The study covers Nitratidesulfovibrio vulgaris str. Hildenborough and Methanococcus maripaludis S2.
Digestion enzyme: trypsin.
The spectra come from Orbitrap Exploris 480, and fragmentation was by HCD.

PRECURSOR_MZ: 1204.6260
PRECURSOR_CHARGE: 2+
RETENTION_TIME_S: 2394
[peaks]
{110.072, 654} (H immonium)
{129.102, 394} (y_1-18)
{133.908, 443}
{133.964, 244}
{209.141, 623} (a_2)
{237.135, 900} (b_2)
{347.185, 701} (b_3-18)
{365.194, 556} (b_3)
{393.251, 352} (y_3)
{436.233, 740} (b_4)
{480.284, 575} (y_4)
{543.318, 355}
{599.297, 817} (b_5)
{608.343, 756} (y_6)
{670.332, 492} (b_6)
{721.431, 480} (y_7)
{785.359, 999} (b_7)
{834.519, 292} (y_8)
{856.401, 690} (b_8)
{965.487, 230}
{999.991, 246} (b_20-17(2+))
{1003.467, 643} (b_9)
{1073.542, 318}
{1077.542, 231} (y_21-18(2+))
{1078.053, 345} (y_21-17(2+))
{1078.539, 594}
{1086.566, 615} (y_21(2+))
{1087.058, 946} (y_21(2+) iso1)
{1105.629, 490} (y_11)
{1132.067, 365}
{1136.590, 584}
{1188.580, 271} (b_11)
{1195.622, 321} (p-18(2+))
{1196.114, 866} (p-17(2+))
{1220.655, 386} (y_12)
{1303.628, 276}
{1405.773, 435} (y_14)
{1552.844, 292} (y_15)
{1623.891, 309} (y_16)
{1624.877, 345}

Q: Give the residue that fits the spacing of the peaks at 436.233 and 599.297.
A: The two peaks differ by 163.064; this matches tyrosine (Y), residue mass 163.063.

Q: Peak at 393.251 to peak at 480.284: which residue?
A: A residue mass of 87.032, that of serine (S), matches the observed gap of 87.033.

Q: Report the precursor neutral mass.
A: In daltons, 2407.237, from (m/z − 1.00728) × 2.

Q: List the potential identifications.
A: HVQAYADAFGKDAAEILGASFVK - 99%

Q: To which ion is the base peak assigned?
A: What appears at m/z 785.359 is b_7, namely the first 7 residues (HVQAYAD), charge 1+.

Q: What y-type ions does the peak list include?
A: y3, y4, y6, y7, y8, y11, y12, y14, y15, y16 and y21.